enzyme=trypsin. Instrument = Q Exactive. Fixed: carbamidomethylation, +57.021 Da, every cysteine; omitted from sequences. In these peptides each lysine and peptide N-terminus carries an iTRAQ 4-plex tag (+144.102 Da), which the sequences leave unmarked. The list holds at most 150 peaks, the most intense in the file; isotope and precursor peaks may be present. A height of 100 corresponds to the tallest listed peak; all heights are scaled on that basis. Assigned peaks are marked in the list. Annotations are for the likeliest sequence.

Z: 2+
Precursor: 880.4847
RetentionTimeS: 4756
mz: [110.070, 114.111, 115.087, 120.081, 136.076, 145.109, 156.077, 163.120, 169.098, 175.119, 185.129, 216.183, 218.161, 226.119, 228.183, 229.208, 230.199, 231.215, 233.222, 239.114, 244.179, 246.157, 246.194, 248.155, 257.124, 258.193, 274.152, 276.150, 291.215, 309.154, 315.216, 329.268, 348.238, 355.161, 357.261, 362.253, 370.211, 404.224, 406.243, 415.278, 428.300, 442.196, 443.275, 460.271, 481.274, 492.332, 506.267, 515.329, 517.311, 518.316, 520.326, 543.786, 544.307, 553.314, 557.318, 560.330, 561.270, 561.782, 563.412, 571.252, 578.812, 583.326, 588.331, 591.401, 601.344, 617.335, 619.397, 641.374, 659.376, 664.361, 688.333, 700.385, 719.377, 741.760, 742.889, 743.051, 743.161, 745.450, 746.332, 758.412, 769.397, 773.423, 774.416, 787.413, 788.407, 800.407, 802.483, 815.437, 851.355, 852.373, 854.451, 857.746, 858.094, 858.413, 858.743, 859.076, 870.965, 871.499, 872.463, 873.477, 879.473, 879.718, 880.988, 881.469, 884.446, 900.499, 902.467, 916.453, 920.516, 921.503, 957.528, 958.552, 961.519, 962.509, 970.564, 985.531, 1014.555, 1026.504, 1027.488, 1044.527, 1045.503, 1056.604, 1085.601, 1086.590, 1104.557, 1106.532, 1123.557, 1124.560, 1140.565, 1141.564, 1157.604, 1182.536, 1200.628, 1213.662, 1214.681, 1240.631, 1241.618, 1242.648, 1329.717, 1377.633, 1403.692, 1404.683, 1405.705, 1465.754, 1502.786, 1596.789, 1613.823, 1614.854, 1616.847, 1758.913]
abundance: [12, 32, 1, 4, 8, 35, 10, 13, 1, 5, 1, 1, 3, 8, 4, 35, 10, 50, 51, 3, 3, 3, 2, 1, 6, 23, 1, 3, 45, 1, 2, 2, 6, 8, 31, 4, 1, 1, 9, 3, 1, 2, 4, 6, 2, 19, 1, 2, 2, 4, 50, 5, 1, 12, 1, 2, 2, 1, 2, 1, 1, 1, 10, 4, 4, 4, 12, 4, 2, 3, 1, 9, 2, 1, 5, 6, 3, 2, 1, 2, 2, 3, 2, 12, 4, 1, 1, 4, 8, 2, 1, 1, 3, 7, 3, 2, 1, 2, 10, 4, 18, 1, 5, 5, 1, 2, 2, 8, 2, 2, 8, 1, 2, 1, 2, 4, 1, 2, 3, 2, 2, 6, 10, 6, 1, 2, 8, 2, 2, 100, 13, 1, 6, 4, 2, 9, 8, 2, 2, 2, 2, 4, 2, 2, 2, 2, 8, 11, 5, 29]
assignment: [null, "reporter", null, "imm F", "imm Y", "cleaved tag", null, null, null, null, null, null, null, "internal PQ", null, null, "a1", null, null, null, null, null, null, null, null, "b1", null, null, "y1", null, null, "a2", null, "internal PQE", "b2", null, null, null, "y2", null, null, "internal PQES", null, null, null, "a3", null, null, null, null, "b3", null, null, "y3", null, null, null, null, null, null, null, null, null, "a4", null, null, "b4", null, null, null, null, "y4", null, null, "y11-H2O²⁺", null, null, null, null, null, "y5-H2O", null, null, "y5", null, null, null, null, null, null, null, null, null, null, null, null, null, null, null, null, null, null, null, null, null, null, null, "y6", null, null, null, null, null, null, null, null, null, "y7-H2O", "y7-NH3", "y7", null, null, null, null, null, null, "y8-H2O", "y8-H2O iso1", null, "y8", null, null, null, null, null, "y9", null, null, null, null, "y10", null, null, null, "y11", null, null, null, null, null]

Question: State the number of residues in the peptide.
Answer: 12 residues in total.

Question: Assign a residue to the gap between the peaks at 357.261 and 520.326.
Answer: Taking the difference yields 163.065, in agreement with tyrosine (Y), residue mass 163.063.

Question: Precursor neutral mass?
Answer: 1758.955 Da = 2 × (m/z − 1.00728).

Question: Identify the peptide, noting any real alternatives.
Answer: IVYVPQESFFDK
ID confidence: fairly high

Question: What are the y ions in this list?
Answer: y1, y2, y3, y4, y5, y6, y7, y8, y9, y10 and y11.